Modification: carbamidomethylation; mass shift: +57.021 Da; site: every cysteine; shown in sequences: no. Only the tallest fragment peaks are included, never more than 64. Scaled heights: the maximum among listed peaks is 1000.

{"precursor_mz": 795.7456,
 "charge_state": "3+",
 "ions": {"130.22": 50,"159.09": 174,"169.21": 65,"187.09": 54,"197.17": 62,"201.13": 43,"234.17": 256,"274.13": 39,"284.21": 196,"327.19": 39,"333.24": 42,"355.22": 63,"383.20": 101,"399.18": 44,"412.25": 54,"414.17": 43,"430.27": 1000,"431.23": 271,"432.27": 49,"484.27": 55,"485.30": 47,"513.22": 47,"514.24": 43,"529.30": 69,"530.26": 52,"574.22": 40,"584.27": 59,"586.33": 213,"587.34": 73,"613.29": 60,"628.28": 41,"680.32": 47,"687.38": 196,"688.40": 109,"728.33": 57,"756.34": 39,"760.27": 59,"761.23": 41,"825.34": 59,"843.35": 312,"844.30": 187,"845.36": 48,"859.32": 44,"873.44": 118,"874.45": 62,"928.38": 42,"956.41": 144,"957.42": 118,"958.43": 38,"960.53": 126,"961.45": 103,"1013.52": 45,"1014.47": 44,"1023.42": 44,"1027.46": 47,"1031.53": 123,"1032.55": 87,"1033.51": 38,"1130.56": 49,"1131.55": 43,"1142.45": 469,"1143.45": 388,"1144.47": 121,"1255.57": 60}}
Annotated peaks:
| m/z | ion |
|---|---|
| 234.17 | y2 +SK |
| 333.24 | y3 +V |
| 430.27 | y4 +P |
| 529.30 | y5 +V |
| 586.33 | y6 +G |
| 687.38 | y7 +T |
| 873.44 | y8 +W |
| 960.53 | y9 +S |
| 1031.53 | y10 +A |
| 1130.56 | y11 +V |
| 284.21 | b3 +SPV |
| 383.20 | b4 +V |
| 484.27 | b5 +T |
| 613.29 | b6 +E |
| 728.33 | b7 +D |
| 843.35 | b8 +D |
| 956.41 | b9 +I |
| 1027.46 | b10 +A |
| 1142.45 | b11 +D |
| 1255.57 | b12 +I |
| 628.28 | b12 2+ |
| 412.25 | y4-H2O |
| 1013.52 | y10-H2O |
| 825.34 | b8-H2O |
| 355.22 | a4 |
| 159.09 | imm(W) |
| 431.23 | y4 isotope |
| 587.34 | y6 isotope |
| 688.40 | y7 isotope |
| 844.30 | b8 isotope |
| 874.45 | y8 isotope |
| 1032.55 | y10 isotope |
| 1131.55 | y11 isotope |
| 1143.45 | b11 isotope |
First choice: SPVVTEDDIADIVASWTGVPVSK
Chance of being right: 0.98
Formula: C106H169N25O37
Calculated monoisotopic mass: 2384.2111 Da
Mass error: +1.6 ppm
Share of listed intensity explained: 77%
Protein match: ATPase AAA-2 (Tery_3380, Q10Z43)
Residues: 468-490
Taxon: Trichodesmium erythraeum
Observed mass: 2384.215 Da
Residues whose order the peaks leave open: S1-V3, S22-K23

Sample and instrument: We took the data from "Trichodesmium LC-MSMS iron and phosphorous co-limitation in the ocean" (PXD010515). The sample originates from Trichodesmium erythraeum IMS101. Sample details: strain: IMS101. Protease for the digest: trypsin. The peptides were measured on Orbitrap Fusion. Expect fragment mass errors of up to 0.5 m/z.